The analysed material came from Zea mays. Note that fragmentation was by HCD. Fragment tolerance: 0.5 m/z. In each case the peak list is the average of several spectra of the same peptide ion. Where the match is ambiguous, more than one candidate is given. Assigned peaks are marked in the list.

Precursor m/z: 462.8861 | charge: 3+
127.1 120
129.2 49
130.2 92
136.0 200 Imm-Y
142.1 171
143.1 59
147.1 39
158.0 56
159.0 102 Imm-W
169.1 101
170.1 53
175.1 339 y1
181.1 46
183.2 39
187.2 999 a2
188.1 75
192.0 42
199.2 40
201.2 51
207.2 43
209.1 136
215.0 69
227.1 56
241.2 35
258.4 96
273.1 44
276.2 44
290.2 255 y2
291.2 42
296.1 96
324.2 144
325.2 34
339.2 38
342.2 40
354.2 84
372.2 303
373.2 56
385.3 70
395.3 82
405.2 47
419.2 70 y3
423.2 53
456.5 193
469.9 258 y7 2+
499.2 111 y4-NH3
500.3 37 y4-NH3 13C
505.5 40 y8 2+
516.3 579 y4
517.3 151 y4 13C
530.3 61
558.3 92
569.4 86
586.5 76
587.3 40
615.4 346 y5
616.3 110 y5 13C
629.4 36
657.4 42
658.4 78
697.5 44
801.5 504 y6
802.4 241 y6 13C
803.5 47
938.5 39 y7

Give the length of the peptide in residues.
Number of residues: 11.

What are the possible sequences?
DVYAHWVPEDR (secure)